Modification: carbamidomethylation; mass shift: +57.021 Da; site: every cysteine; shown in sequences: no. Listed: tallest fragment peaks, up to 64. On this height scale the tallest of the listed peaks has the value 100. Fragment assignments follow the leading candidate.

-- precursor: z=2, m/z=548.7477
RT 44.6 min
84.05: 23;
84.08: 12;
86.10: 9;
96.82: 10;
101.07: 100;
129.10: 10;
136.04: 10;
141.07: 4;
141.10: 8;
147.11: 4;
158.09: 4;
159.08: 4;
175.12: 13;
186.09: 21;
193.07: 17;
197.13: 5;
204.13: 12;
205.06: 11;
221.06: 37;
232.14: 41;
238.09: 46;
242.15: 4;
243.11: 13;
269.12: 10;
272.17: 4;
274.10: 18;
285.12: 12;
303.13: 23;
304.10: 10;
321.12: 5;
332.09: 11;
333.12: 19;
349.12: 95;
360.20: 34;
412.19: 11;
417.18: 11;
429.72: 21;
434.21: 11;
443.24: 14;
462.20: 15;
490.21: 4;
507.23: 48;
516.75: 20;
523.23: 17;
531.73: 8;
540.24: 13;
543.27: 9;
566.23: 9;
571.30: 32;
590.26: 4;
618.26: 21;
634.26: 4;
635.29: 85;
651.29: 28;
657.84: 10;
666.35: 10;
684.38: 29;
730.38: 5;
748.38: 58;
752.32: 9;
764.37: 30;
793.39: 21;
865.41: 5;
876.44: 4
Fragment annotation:
imm(Q-NH3)	84.05
imm(L/I)	86.10
imm(Q)	101.07
a1	136.04
y1-NH3	158.09
y1	175.12
internal GQ	186.09
a2	193.07
b2	221.06
y2	232.14
internal QI	242.15
a3	321.12
b3-NH3	332.09
internal M[Oxidation]QG	333.12
b3	349.12
y3	360.20
a4	434.21
y4-CH4SO	443.24
b4	462.20
y4-NH3	490.21
y4	507.23
parent-CH4SO^2	516.75
y5-CH4SO	571.30
b5	590.26
y5-NH3	618.26
y5	635.29
y6-CH4SO	684.38
y6	748.38
y7	876.44
Candidate: M[Dioxidation]GQIQM[Oxidation]QGR - 90%
PTMs: dioxidation on M1 and oxidation on M6; Mass error: +0.7 ppm; Share of listed intensity explained: 65%; Backbone bonds with an ion: 7 of 8

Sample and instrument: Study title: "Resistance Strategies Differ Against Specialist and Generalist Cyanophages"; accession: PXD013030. Sample details: organism: Synechococcus; treatment: uninfected. The protease here was trypsin. The spectra come from Q Exactive, and fragmentation was by HCD.